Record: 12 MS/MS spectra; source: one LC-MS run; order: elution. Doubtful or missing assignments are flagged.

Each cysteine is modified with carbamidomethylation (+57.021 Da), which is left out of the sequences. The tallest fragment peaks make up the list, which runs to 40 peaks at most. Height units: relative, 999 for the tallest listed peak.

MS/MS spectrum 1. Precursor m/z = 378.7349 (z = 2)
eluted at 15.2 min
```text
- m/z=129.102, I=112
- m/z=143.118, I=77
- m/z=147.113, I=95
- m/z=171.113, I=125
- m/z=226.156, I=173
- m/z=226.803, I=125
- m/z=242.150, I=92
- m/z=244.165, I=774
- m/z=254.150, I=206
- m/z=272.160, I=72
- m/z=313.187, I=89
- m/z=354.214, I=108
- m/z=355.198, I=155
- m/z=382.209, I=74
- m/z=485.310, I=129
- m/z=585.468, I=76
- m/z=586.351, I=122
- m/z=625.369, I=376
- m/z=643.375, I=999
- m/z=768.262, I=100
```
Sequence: LGTLQPK
Match probability: 99%
Chemical formula: C34H61N9O10 | Mass error: +1.5 ppm | Explained intensity: 91% | Cleavages seen: 5 of 6 | Order not shown by the fragments: L4-Q5
What each peak is:
```text
- m/z=129.102, I=112 [y1-H2O]
- m/z=143.118, I=77 [a2]
- m/z=147.113, I=95 [y1]
- m/z=171.113, I=125 [b2]
- m/z=226.156, I=173 [y2-H2O]
- m/z=226.803, I=125 [?]
- m/z=242.150, I=92 [int. LQ]
- m/z=244.165, I=774 [y2]
- m/z=254.150, I=206 [b3-H2O]
- m/z=272.160, I=72 [b3]
- m/z=313.187, I=89 [y6-H2O^2]
- m/z=354.214, I=108 [y3-H2O]
- m/z=355.198, I=155 [y3-NH3]
- m/z=382.209, I=74 [?]
- m/z=485.310, I=129 [y4]
- m/z=585.468, I=76 [?]
- m/z=586.351, I=122 [y5]
- m/z=625.369, I=376 [y6-H2O]
- m/z=643.375, I=999 [y6]
- m/z=768.262, I=100 [?]
```

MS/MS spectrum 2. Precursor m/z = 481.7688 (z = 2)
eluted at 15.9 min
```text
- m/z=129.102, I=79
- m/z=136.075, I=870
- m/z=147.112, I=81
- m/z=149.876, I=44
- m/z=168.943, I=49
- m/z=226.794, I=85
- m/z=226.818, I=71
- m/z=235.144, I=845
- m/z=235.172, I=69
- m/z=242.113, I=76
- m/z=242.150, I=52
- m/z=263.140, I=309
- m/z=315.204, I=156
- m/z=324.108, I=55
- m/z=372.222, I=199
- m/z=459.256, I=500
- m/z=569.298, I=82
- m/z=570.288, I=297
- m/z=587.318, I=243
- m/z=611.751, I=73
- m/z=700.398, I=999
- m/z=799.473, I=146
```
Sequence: YVIQSGPAK
Match probability: 99%
Chemical formula: C44H71N11O13 | Mass error: -0.2 ppm | Explained intensity: 92% | Cleavages seen: 7 of 8 | Order not shown by the fragments: P7-A8
What each peak is:
```text
- m/z=129.102, I=79 [y1-H2O]
- m/z=136.075, I=870 [imm(Y)]
- m/z=147.112, I=81 [y1]
- m/z=149.876, I=44 [?]
- m/z=168.943, I=49 [?]
- m/z=226.794, I=85 [?]
- m/z=226.818, I=71 [?]
- m/z=235.144, I=845 [a2]
- m/z=235.172, I=69 [?]
- m/z=242.113, I=76 [int. SGP]
- m/z=242.150, I=52 [int. IQ]
- m/z=263.140, I=309 [b2]
- m/z=315.204, I=156 [y3]
- m/z=324.108, I=55 [?]
- m/z=372.222, I=199 [y4]
- m/z=459.256, I=500 [y5]
- m/z=569.298, I=82 [y6-H2O]
- m/z=570.288, I=297 [y6-NH3]
- m/z=587.318, I=243 [y6]
- m/z=611.751, I=73 [?]
- m/z=700.398, I=999 [y7]
- m/z=799.473, I=146 [y8]
```

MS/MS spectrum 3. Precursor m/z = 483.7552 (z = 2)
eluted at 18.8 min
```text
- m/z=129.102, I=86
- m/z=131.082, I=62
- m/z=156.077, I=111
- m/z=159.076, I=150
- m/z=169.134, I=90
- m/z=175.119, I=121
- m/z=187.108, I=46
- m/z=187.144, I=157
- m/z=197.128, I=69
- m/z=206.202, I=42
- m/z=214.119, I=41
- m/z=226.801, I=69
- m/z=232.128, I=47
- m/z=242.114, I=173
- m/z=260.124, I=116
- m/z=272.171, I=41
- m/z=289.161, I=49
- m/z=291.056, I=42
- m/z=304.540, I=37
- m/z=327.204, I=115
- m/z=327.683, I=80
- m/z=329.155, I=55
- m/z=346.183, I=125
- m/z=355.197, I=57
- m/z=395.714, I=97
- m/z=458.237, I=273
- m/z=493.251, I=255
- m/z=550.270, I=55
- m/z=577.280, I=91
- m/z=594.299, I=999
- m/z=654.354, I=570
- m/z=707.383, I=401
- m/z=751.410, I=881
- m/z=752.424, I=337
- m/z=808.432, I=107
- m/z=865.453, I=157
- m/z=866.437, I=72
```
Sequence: TGTITFGNR
Match probability: 99%
Chemical formula: C41H67N13O14 | Mass error: +2.9 ppm | Explained intensity: 47% | Cleavages seen: 8 of 8 | Order not shown by the fragments: none
What each peak is:
```text
- m/z=129.102, I=86 [?]
- m/z=131.082, I=62 [a2]
- m/z=156.077, I=111 [?]
- m/z=159.076, I=150 [b2]
- m/z=169.134, I=90 [?]
- m/z=175.119, I=121 [y1]
- m/z=187.108, I=46 [?]
- m/z=187.144, I=157 [?]
- m/z=197.128, I=69 [?]
- m/z=206.202, I=42 [?]
- m/z=214.119, I=41 [?]
- m/z=226.801, I=69 [?]
- m/z=232.128, I=47 [a3]
- m/z=242.114, I=173 [b3-H2O]
- m/z=260.124, I=116 [b3]
- m/z=272.171, I=41 [?]
- m/z=289.161, I=49 [y2]
- m/z=291.056, I=42 [?]
- m/z=304.540, I=37 [?]
- m/z=327.204, I=115 [?]
- m/z=327.683, I=80 [?]
- m/z=329.155, I=55 [y3-NH3]
- m/z=346.183, I=125 [y3]
- m/z=355.197, I=57 [b4-H2O]
- m/z=395.714, I=97 [y7-H2O^2]
- m/z=458.237, I=273 [?]
- m/z=493.251, I=255 [y4]
- m/z=550.270, I=55 [?]
- m/z=577.280, I=91 [?]
- m/z=594.299, I=999 [y5]
- m/z=654.354, I=570 [?]
- m/z=707.383, I=401 [y6]
- m/z=751.410, I=881 [?]
- m/z=752.424, I=337 [?]
- m/z=808.432, I=107 [y7]
- m/z=865.453, I=157 [y8]
- m/z=866.437, I=72 [?]
```
Likely also present: VDPPVPGER [z=2] - 458.24 y4, 654.35 y6, 751.41 y7, 866.44 y8

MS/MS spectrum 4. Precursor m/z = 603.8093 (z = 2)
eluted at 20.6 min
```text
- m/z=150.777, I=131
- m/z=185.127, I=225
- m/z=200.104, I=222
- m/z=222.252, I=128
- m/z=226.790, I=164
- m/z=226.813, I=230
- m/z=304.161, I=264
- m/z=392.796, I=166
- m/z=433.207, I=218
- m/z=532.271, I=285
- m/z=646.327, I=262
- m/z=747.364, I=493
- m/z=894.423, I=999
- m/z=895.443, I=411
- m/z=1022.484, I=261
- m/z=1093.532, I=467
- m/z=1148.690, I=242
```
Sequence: IAQFTNVEER
Match probability: 99%
Chemical formula: C52H83N15O18 | Mass error: -0.0 ppm | Explained intensity: 72% | Cleavages seen: 8 of 9 | Order not shown by the fragments: E9-R10
What each peak is:
```text
- m/z=150.777, I=131 [?]
- m/z=185.127, I=225 [b2]
- m/z=200.104, I=222 [int. AQ]
- m/z=222.252, I=128 [?]
- m/z=226.790, I=164 [?]
- m/z=226.813, I=230 [?]
- m/z=304.161, I=264 [y2]
- m/z=392.796, I=166 [?]
- m/z=433.207, I=218 [y3]
- m/z=532.271, I=285 [y4]
- m/z=646.327, I=262 [y5]
- m/z=747.364, I=493 [y6]
- m/z=894.423, I=999 [y7]
- m/z=895.443, I=411 [?]
- m/z=1022.484, I=261 [y8]
- m/z=1093.532, I=467 [y9]
- m/z=1148.690, I=242 [?]
```

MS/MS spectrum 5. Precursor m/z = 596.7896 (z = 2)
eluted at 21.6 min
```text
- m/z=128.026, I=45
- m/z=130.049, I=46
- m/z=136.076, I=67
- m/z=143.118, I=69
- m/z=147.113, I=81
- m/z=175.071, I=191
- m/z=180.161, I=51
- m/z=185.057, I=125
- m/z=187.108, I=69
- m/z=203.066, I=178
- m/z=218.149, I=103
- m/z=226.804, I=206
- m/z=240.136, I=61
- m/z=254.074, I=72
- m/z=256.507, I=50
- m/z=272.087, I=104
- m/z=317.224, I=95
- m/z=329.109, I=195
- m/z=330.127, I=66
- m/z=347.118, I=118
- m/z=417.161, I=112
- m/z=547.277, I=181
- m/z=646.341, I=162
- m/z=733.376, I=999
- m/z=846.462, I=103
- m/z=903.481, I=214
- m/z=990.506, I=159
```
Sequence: DSSGISVDDVAK
Match probability: 99%
Chemical formula: C48H81N13O22 | Mass error: +2.3 ppm | Explained intensity: 81% | Cleavages seen: 9 of 11 | Order not shown by the fragments: D1-S2
What each peak is:
```text
- m/z=128.026, I=45 [?]
- m/z=130.049, I=46 [?]
- m/z=136.076, I=67 [?]
- m/z=143.118, I=69 [?]
- m/z=147.113, I=81 [y1]
- m/z=175.071, I=191 [a2]
- m/z=180.161, I=51 [?]
- m/z=185.057, I=125 [b2-H2O]
- m/z=187.108, I=69 [int. SV]
- m/z=203.066, I=178 [b2]
- m/z=218.149, I=103 [y2]
- m/z=226.804, I=206 [?]
- m/z=240.136, I=61 [?]
- m/z=254.074, I=72 [?]
- m/z=256.507, I=50 [?]
- m/z=272.087, I=104 [b3-H2O]
- m/z=317.224, I=95 [y3]
- m/z=329.109, I=195 [b4-H2O]
- m/z=330.127, I=66 [?]
- m/z=347.118, I=118 [b4]
- m/z=417.161, I=112 [int. SVDD]
- m/z=547.277, I=181 [y5]
- m/z=646.341, I=162 [y6]
- m/z=733.376, I=999 [y7]
- m/z=846.462, I=103 [y8]
- m/z=903.481, I=214 [y9]
- m/z=990.506, I=159 [y10]
```

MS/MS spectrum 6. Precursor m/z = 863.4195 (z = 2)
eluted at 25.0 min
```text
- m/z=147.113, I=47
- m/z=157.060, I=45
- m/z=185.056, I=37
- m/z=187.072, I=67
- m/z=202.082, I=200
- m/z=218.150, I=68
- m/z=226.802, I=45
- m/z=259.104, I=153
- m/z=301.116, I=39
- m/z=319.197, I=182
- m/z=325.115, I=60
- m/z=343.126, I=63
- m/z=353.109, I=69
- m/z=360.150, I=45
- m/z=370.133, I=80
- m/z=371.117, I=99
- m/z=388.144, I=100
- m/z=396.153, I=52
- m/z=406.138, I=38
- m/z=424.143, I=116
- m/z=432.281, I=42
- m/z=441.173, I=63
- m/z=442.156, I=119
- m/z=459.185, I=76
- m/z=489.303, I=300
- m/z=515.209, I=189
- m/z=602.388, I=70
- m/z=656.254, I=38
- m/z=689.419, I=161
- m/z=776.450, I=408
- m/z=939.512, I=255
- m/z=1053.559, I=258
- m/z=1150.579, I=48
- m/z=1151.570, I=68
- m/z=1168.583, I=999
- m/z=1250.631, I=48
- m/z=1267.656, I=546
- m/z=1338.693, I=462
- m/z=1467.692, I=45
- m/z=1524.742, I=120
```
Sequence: SNGEAVDNYSSLGLTAK
Match probability: 99%
Chemical formula: C72H116N20O29 | Mass error: +1.6 ppm | Explained intensity: 87% | Cleavages seen: 15 of 16 | Order not shown by the fragments: S1-N2
What each peak is:
```text
- m/z=147.113, I=47 [y1]
- m/z=157.060, I=45 [?]
- m/z=185.056, I=37 [b2-NH3]
- m/z=187.072, I=67 [int. GE]
- m/z=202.082, I=200 [b2]
- m/z=218.150, I=68 [y2]
- m/z=226.802, I=45 [?]
- m/z=259.104, I=153 [b3]
- m/z=301.116, I=39 [int. NGE]
- m/z=319.197, I=182 [y3]
- m/z=325.115, I=60 [?]
- m/z=343.126, I=63 [?]
- m/z=353.109, I=69 [?]
- m/z=360.150, I=45 [a4]
- m/z=370.133, I=80 [b4-H2O]
- m/z=371.117, I=99 [b4-NH3]
- m/z=388.144, I=100 [b4]
- m/z=396.153, I=52 [?]
- m/z=406.138, I=38 [?]
- m/z=424.143, I=116 [?]
- m/z=432.281, I=42 [y4]
- m/z=441.173, I=63 [b5-H2O]
- m/z=442.156, I=119 [b5-NH3]
- m/z=459.185, I=76 [b5]
- m/z=489.303, I=300 [y5]
- m/z=515.209, I=189 [?]
- m/z=602.388, I=70 [y6]
- m/z=656.254, I=38 [b7-NH3]
- m/z=689.419, I=161 [y7]
- m/z=776.450, I=408 [y8]
- m/z=939.512, I=255 [y9]
- m/z=1053.559, I=258 [y10]
- m/z=1150.579, I=48 [y11-H2O]
- m/z=1151.570, I=68 [?]
- m/z=1168.583, I=999 [y11]
- m/z=1250.631, I=48 [y12-NH3]
- m/z=1267.656, I=546 [y12]
- m/z=1338.693, I=462 [y13]
- m/z=1467.692, I=45 [?]
- m/z=1524.742, I=120 [y15]
```

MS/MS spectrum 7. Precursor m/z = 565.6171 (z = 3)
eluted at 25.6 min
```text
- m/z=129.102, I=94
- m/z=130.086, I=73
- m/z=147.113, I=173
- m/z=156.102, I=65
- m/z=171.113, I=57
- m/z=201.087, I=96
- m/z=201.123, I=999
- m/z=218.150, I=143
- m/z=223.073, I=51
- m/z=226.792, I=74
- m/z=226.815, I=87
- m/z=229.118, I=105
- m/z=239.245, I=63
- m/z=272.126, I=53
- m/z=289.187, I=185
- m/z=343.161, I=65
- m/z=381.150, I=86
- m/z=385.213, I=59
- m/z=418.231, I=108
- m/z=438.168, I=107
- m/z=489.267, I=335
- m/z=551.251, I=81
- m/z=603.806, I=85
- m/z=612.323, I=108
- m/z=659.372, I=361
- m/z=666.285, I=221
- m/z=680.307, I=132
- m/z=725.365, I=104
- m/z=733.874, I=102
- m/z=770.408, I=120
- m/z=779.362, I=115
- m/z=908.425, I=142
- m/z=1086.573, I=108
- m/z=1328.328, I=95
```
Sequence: DINEHGIEQGLAEAAK
Match probability: 99%
Chemical formula: C71H115N21O27 | Mass error: +1.4 ppm | Explained intensity: 79% | Cleavages seen: 12 of 15 | Order not shown by the fragments: D1-I2, E8-Q9, G10-L11
What each peak is:
```text
- m/z=129.102, I=94 [y1-H2O]
- m/z=130.086, I=73 [y1-NH3]
- m/z=147.113, I=173 [y1]
- m/z=156.102, I=65 [?]
- m/z=171.113, I=57 [int. GI]
- m/z=201.087, I=96 [int. AE]
- m/z=201.123, I=999 [a2]
- m/z=218.150, I=143 [y2]
- m/z=223.073, I=51 [?]
- m/z=226.792, I=74 [?]
- m/z=226.815, I=87 [?]
- m/z=229.118, I=105 [b2]
- m/z=239.245, I=63 [?]
- m/z=272.126, I=53 [int. AEA]
- m/z=289.187, I=185 [y3]
- m/z=343.161, I=65 [b3]
- m/z=381.150, I=86 [int. NEH]
- m/z=385.213, I=59 [y8-H2O^2]
- m/z=418.231, I=108 [y4]
- m/z=438.168, I=107 [?]
- m/z=489.267, I=335 [y5]
- m/z=551.251, I=81 [?]
- m/z=603.806, I=85 [y12-NH3^2]
- m/z=612.323, I=108 [y12^2]
- m/z=659.372, I=361 [y7]
- m/z=666.285, I=221 [b6]
- m/z=680.307, I=132 [?]
- m/z=725.365, I=104 [?]
- m/z=733.874, I=102 [y14^2]
- m/z=770.408, I=120 [y8-NH3]
- m/z=779.362, I=115 [b7]
- m/z=908.425, I=142 [?]
- m/z=1086.573, I=108 [y11]
- m/z=1328.328, I=95 [?]
```

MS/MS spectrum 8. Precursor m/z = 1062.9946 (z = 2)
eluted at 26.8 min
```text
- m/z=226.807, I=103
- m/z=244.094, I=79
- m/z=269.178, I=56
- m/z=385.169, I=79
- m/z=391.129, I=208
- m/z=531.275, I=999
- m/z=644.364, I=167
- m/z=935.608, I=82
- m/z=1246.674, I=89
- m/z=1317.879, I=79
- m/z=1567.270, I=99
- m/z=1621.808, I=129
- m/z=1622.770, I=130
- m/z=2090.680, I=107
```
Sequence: NEM[Oxidation]LGGEEGGNTLYIPTGEK
Match probability: 60%
What each peak is:
```text
- m/z=226.807, I=103 [?]
- m/z=244.094, I=79 [b2]
- m/z=269.178, I=56 [?]
- m/z=385.169, I=79 [int. PTGE]
- m/z=391.129, I=208 [b3]
- m/z=531.275, I=999 [y5]
- m/z=644.364, I=167 [y6]
- m/z=935.608, I=82 [?]
- m/z=1246.674, I=89 [?]
- m/z=1317.879, I=79 [?]
- m/z=1567.270, I=99 [?]
- m/z=1621.808, I=129 [?]
- m/z=1622.770, I=130 [?]
- m/z=2090.680, I=107 [?]
```

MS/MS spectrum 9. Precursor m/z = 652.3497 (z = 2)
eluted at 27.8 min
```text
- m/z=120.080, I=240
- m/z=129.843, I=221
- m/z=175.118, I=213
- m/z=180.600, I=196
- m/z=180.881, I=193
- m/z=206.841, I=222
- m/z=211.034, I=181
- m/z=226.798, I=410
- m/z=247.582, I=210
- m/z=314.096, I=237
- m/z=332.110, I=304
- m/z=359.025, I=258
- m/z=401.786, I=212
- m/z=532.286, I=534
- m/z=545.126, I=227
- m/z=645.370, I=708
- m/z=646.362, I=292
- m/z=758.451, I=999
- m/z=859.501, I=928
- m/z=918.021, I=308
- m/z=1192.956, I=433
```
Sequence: ESDLTLLTQAGR
Match probability: 98%
Chemical formula: C54H94N16O21 | Mass error: +5.3 ppm | Explained intensity: 52% | Cleavages seen: 6 of 11 | Order not shown by the fragments: E1-D3, T8-G11
What each peak is:
```text
- m/z=120.080, I=240 [?]
- m/z=129.843, I=221 [?]
- m/z=175.118, I=213 [y1]
- m/z=180.600, I=196 [?]
- m/z=180.881, I=193 [?]
- m/z=206.841, I=222 [?]
- m/z=211.034, I=181 [?]
- m/z=226.798, I=410 [?]
- m/z=247.582, I=210 [?]
- m/z=314.096, I=237 [b3-H2O]
- m/z=332.110, I=304 [b3]
- m/z=359.025, I=258 [?]
- m/z=401.786, I=212 [?]
- m/z=532.286, I=534 [y5]
- m/z=545.126, I=227 [?]
- m/z=645.370, I=708 [y6]
- m/z=646.362, I=292 [?]
- m/z=758.451, I=999 [y7]
- m/z=859.501, I=928 [y8]
- m/z=918.021, I=308 [?]
- m/z=1192.956, I=433 [?]
```

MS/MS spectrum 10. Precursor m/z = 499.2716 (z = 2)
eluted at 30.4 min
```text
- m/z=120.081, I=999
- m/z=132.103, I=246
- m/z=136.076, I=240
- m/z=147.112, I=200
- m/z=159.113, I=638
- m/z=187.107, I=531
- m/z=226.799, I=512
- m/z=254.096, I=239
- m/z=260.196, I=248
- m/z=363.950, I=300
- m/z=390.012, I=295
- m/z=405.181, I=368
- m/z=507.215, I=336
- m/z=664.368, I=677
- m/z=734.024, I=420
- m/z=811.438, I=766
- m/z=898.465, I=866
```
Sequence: VSFGEFALK
Match probability: 95%
Chemical formula: C48H72N10O13 | Mass error: +0.6 ppm | Explained intensity: 62% | Cleavages seen: 5 of 8 | Order not shown by the fragments: G4-A7
What each peak is:
```text
- m/z=120.081, I=999 [imm(F)]
- m/z=132.103, I=246 [?]
- m/z=136.076, I=240 [?]
- m/z=147.112, I=200 [y1]
- m/z=159.113, I=638 [a2]
- m/z=187.107, I=531 [b2]
- m/z=226.799, I=512 [?]
- m/z=254.096, I=239 [?]
- m/z=260.196, I=248 [y2]
- m/z=363.950, I=300 [?]
- m/z=390.012, I=295 [?]
- m/z=405.181, I=368 [?]
- m/z=507.215, I=336 [?]
- m/z=664.368, I=677 [y6]
- m/z=734.024, I=420 [?]
- m/z=811.438, I=766 [y7]
- m/z=898.465, I=866 [y8]
```

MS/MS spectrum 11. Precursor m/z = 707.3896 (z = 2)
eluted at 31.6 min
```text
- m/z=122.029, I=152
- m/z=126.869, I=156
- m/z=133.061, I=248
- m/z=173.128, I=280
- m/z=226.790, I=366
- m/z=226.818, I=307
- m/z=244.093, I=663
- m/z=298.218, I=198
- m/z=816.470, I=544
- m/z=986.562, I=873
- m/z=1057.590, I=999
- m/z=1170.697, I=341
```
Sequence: DQIAGITEIQLGR
Match probability: 90%
Chemical formula: C60H104N18O21 | Mass error: +1.6 ppm | Explained intensity: 67% | Cleavages seen: 4 of 12 | Order not shown by the fragments: D1-Q2, G5-I6, T7-R13
What each peak is:
```text
- m/z=122.029, I=152 [?]
- m/z=126.869, I=156 [?]
- m/z=133.061, I=248 [?]
- m/z=173.128, I=280 [?]
- m/z=226.790, I=366 [?]
- m/z=226.818, I=307 [?]
- m/z=244.093, I=663 [b2]
- m/z=298.218, I=198 [?]
- m/z=816.470, I=544 [y7]
- m/z=986.562, I=873 [y9]
- m/z=1057.590, I=999 [y10]
- m/z=1170.697, I=341 [y11]
```

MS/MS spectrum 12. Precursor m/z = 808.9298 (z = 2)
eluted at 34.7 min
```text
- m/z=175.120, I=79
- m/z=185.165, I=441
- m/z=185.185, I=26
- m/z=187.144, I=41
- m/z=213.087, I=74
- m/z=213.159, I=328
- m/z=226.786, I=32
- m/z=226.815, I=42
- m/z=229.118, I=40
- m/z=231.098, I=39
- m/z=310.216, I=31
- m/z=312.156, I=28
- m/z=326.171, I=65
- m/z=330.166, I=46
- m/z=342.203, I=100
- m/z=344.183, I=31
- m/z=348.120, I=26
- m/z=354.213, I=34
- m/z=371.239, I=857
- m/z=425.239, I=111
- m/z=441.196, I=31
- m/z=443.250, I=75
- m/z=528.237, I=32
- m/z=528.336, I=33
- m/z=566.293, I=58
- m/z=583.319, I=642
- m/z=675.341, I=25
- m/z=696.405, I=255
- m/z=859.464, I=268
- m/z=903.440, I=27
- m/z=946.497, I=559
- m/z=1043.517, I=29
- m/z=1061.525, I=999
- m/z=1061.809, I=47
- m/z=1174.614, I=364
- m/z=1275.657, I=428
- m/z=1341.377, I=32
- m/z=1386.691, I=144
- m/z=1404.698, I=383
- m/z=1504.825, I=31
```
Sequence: LVETLDSYIPDPVR
Match probability: 99%
Chemical formula: C73H117N17O24 | Mass error: -0.4 ppm | Explained intensity: 94% | Cleavages seen: 10 of 13 | Order not shown by the fragments: L1-V2, P10-D11, P12-V13
What each peak is:
```text
- m/z=175.120, I=79 [y1]
- m/z=185.165, I=441 [a2]
- m/z=185.185, I=26 [?]
- m/z=187.144, I=41 [?]
- m/z=213.087, I=74 [int. PD]
- m/z=213.159, I=328 [b2]
- m/z=226.786, I=32 [?]
- m/z=226.815, I=42 [?]
- m/z=229.118, I=40 [int. VE]
- m/z=231.098, I=39 [int. ET]
- m/z=310.216, I=31 [?]
- m/z=312.156, I=28 [int. DPV]
- m/z=326.171, I=65 [int. IPD]
- m/z=330.166, I=46 [int. VET]
- m/z=342.203, I=100 [b3]
- m/z=344.183, I=31 [int. ETL]
- m/z=348.120, I=26 [?]
- m/z=354.213, I=34 [y3-NH3]
- m/z=371.239, I=857 [y3]
- m/z=425.239, I=111 [b4-H2O]
- m/z=441.196, I=31 [?]
- m/z=443.250, I=75 [b4]
- m/z=528.237, I=32 [?]
- m/z=528.336, I=33 [?]
- m/z=566.293, I=58 [y5-NH3]
- m/z=583.319, I=642 [y5]
- m/z=675.341, I=25 [?]
- m/z=696.405, I=255 [y6]
- m/z=859.464, I=268 [y7]
- m/z=903.440, I=27 [b8-H2O]
- m/z=946.497, I=559 [y8]
- m/z=1043.517, I=29 [y9-H2O]
- m/z=1061.525, I=999 [y9]
- m/z=1061.809, I=47 [?]
- m/z=1174.614, I=364 [y10]
- m/z=1275.657, I=428 [y11]
- m/z=1341.377, I=32 [?]
- m/z=1386.691, I=144 [y12-H2O]
- m/z=1404.698, I=383 [y12]
- m/z=1504.825, I=31 [?]
```

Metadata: Digestion enzyme: trypsin. Analysis was carried out on Orbitrap Exploris 240.